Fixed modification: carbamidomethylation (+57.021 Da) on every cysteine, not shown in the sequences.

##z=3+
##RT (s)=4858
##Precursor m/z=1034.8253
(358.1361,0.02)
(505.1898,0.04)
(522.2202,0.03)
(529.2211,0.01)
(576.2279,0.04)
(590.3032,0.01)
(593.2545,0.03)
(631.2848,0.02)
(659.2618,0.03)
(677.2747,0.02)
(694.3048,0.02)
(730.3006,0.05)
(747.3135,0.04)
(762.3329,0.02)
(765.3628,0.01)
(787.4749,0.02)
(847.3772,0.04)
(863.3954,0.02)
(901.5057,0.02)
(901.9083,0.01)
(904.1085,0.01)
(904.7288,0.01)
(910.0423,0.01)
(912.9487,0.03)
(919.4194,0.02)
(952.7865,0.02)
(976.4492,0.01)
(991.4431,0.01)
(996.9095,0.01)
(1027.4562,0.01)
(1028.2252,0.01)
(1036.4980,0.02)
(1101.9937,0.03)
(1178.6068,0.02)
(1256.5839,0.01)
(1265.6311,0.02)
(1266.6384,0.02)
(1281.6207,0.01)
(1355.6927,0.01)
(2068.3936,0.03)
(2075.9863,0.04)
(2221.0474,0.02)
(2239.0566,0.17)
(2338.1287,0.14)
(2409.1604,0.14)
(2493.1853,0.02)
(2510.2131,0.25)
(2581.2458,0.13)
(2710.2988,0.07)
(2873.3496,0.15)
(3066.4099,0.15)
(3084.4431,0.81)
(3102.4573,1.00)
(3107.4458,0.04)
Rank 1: QTYEATAVYNHPDFSISNYDNDIALLK
Reliability: high, 90%
Modifications: none
Formula: C139H204N34O47
Precursor mass error: -2.5 ppm
Neutral mass: 3101.454 Da
Fragment ions: b4-NH3 = 505.1898; b4 = 522.2202; b5-NH3 = 576.2279; b5 = 593.2545; b6-NH3 = 677.2747; b6 = 694.3048; b8-NH3 = 847.3772; y16(2+) = 912.9487; b16(2+) = 919.4194; y10 = 1178.6068; y11 = 1265.6311; y11+i = 1266.6384; y18 = 2075.9863; y19-H2O = 2221.0474; y19 = 2239.0566; y20 = 2338.1287; y21 = 2409.1604; y22-NH3 = 2493.1853; y22 = 2510.2131; y23 = 2581.2458; y24 = 2710.2988; y25 = 2873.3496; p = 3102.4573

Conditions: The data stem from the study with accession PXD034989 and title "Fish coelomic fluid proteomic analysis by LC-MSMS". Proteolysis: trypsin. Acquisition instrument: timsTOF Pro.